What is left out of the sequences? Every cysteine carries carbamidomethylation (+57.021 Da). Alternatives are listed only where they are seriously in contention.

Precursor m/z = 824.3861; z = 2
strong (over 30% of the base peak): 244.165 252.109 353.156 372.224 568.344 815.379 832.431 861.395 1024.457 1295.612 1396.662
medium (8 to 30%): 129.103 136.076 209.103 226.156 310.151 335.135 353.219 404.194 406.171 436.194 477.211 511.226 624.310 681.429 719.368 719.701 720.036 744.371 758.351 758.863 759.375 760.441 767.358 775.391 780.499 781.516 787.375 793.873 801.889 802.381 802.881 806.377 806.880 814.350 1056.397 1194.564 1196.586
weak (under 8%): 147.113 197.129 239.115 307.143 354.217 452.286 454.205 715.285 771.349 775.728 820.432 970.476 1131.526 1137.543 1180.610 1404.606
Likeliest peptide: [Carbamyl]-AHTTGLYPCSLCPK
Certainty: 0.99
Formula: C70H110N20O22S2 | Mass error: +1.9 ppm | Matched intensity: 48% | Bond coverage: 10 of 13 | Source protein: Zinc finger protein 646 (ZNF646, O15015) | Residues: 1698-1711 | Observed mass: 1646.758 Da
Peak annotations:
y7 861.395
b2 252.109
y2 244.165
prec-H2O^2+ 815.379
y8 1024.457
b3 353.156
y12 1396.662
y11 1295.612
y10 1194.564
b7 787.375
y13^2+ 767.358
y3 404.194
b6 624.310
b5 511.226
imm(Y) 136.076
b4-H2O 436.194
y13-H2O^2+ 758.351
a7 759.375
y2-H2O 226.156
y1-H2O 129.103
y9 1137.543
b12 1404.606
PCSLCP internal 715.285
y1 147.113
HT internal 239.115
b4 454.205

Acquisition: The sample analysed here came from Homo sapiens. Recorded for this sample: strain: U2OS; treatment: hydroxyurea; time: 24 h; extract: His10-SUMO-2 conjugate purification (denaturing). Protease for the digest: trypsin. Fragmentation method: HCD.